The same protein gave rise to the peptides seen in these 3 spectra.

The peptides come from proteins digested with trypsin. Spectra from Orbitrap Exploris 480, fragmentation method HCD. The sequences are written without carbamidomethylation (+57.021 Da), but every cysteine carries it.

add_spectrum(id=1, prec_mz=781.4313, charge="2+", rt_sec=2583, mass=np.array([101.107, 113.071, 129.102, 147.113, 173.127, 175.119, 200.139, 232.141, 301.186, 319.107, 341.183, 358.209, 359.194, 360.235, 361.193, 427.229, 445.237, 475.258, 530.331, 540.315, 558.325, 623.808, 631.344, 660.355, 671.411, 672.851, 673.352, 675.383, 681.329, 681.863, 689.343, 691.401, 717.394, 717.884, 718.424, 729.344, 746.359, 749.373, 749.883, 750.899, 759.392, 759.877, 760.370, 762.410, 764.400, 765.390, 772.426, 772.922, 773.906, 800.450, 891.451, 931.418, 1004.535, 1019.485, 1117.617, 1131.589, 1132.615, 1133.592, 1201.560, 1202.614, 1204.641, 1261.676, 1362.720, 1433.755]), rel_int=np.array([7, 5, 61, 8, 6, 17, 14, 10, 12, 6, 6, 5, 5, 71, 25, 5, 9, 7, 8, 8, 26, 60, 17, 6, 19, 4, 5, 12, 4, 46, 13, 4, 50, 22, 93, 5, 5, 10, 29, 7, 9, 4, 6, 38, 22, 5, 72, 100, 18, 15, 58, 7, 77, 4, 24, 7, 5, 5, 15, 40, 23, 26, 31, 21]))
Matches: {"KATGSIIESSLDKGR": "99%"}
Interpreted peaks: 101.107 -> a1 | 175.119 -> y1 | 200.139 -> b2 | 232.141 -> y2 | 301.186 -> b3 | 341.183 -> b4-NH3 | 358.209 -> b4 | 359.194 -> int. TGSI | 360.235 -> y3 | 427.229 -> b5-H2O | 445.237 -> b5 | 475.258 -> y4 | 530.331 -> a6 | 540.315 -> b6-H2O | 558.325 -> b6 | 631.344 -> y12^2+ | 671.411 -> b7 | 672.851 -> y13-H2O^2+ | 673.352 -> y13-NH3^2+ | 675.383 -> y6 | 681.863 -> y13^2+ | 762.410 -> y7 | 772.426 -> precursor-H2O^2+ | 772.922 -> precursor-NH3^2+ | 800.450 -> b8 | 891.451 -> y8 | 1004.535 -> y9 | 1117.617 -> y10 | 1202.614 -> b12 | 1204.641 -> y11 | 1261.676 -> y12 | 1362.720 -> y13 | 1433.755 -> y14

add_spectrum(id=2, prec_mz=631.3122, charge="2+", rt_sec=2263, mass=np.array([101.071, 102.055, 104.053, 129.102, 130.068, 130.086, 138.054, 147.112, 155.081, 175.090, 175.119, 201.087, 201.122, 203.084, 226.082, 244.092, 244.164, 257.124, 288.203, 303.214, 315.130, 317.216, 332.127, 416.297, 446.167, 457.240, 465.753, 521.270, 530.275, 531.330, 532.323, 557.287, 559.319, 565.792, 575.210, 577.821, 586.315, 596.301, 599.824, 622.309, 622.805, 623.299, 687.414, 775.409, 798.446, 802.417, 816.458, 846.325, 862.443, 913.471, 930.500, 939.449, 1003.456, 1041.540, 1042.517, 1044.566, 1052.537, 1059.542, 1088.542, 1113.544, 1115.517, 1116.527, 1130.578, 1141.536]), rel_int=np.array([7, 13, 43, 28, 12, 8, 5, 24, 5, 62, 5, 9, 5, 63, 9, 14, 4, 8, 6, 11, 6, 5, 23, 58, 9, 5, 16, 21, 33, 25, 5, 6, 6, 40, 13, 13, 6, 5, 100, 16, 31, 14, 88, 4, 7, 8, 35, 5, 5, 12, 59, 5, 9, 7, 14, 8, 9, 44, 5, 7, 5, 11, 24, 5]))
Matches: {"MAENEGVDIRK": "99%"}
Interpreted peaks: 102.055 -> imm E | 104.053 -> imm M | 129.102 -> y1-H2O | 130.086 -> y1-NH3 | 147.112 -> y1 | 175.090 -> a2 | 201.087 -> int. AE | 203.084 -> b2 | 226.082 -> int. EN-H2O | 244.092 -> int. EN | 303.214 -> y2 | 315.130 -> int. AEN | 332.127 -> b3 | 416.297 -> y3 | 446.167 -> b4 | 457.240 -> y8-NH3^2+ | 465.753 -> y8^2+ | 521.270 -> y9-H2O^2+ | 530.275 -> y9^2+ | 565.792 -> y10^2+ | 575.210 -> b5 | 622.309 -> precursor-H2O^2+ | 622.805 -> precursor-NH3^2+ | 687.414 -> y6 | 798.446 -> y7-H2O | 816.458 -> y7 | 846.325 -> b8 | 913.471 -> y8-NH3 | 930.500 -> y8 | 1041.540 -> y9-H2O | 1042.517 -> y9-NH3 | 1059.542 -> y9 | 1113.544 -> y10-NH3 | 1115.517 -> b10 | 1130.578 -> y10
Probable second peptide in the scan: AM(ox)ELAREEGIK [z=2] - 317.216 -> y3 | 1003.456 -> b9 | 1044.566 -> y9 | 1116.527 -> b10

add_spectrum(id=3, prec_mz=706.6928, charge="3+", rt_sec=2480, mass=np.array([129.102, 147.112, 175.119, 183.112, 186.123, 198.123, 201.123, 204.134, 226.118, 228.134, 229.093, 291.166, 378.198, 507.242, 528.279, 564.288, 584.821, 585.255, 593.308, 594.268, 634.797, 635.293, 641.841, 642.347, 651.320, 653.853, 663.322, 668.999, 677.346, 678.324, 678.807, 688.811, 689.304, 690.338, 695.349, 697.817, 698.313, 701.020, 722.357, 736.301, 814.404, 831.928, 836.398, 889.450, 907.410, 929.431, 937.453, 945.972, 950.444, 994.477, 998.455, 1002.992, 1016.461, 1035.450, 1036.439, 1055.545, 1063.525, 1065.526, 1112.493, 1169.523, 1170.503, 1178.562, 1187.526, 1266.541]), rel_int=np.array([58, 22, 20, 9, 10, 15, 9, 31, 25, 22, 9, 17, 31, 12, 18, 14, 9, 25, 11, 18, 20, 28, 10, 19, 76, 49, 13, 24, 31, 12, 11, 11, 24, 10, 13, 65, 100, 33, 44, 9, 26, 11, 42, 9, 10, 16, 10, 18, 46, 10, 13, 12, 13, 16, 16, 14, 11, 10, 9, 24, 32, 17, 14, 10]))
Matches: {"INNNKEKVDINNASNFQR": "99%"}
Interpreted peaks: 175.119 -> y1 | 228.134 -> b2 | 528.279 -> b9^2+ | 564.288 -> y4 | 584.821 -> b10^2+ | 641.841 -> b11^2+ | 651.320 -> y5 | 668.999 -> y17^3+ | 695.349 -> b6-H2O | 701.020 -> precursor-NH3^3+ | 722.357 -> y6 | 831.928 -> y14^2+ | 836.398 -> y7 | 937.453 -> y16-NH3^2+ | 945.972 -> y16^2+ | 950.444 -> y8 | 994.477 -> y17-NH3^2+ | 1002.992 -> y17^2+ | 1055.545 -> b9 | 1063.525 -> y9 | 1178.562 -> y10

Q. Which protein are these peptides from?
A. Translation initiation factor IF-2 (infB, A0A139KU12, Bacteroides intestinalis).

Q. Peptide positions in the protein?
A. INNNKEKVDINNASNFQR (335-352), KATGSIIESSLDKGR (711-725), MAENEGVDIRK (904-914).

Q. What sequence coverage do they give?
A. The peptides include 44 of the 1036 residues of the protein (4%).